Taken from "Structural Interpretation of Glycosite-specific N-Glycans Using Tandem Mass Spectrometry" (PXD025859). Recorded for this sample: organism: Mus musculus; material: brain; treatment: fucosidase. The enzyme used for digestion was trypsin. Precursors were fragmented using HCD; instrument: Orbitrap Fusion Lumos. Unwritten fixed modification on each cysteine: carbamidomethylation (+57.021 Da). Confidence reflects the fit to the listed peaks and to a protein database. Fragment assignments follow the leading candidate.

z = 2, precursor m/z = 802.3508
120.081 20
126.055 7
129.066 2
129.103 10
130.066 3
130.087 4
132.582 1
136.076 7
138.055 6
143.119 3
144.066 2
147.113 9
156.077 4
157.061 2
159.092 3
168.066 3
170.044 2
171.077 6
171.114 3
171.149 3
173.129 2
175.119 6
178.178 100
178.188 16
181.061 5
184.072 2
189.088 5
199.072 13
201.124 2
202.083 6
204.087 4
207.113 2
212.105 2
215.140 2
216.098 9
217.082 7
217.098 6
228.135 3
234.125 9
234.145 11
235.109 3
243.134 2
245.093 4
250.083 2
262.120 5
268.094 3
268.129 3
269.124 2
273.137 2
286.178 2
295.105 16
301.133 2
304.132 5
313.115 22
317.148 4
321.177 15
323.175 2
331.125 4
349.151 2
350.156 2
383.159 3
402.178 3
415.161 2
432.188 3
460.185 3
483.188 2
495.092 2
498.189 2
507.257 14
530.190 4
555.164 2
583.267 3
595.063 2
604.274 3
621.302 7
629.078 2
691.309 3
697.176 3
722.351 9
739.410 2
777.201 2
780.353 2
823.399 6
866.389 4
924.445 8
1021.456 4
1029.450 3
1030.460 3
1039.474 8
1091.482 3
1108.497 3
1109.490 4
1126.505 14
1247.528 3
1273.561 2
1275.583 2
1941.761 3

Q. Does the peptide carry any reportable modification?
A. No modification to report.

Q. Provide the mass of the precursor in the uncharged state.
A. Computed: 1602.687 Da. Method: (m/z − 1.00728) × 2.

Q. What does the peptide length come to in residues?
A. 14 amino acid residues.

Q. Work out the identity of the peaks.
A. 147.113 y1, 234.145 y2, 321.177 y3, 507.257 y4, 621.302 y5, 722.351 y6, 823.399 y7, 924.445 y8, 1039.474 y9, 1126.505 y10, 1273.561 y11, 217.082 b2, 331.125 b3, 129.103 y1-H2O, 130.087 y1-NH3, 604.274 y5-NH3, 1021.456 y9-H2O, 1108.497 y10-H2O, 199.072 b2-H2O, 313.115 b3-H2O, 460.185 b4-H2O, 189.088 a2, 317.148 internal TTN, 349.151 internal SNF, 402.178 internal TNW, 120.081 Imm-F, 159.092 Imm-W

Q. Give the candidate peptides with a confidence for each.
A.
1) ESNFSDTTTNWSSK: almost certain

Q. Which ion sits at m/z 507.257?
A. Ion: y4. m/z: 507.257. Corresponds to the last 4 residues (WSSK), charge 1+.

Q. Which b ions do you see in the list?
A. b2 and b3.

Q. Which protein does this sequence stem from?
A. G-protein coupled receptor-associated protein LMBRD2 (Lmbrd2, Q8C561, Mus musculus), residues 622 to 635.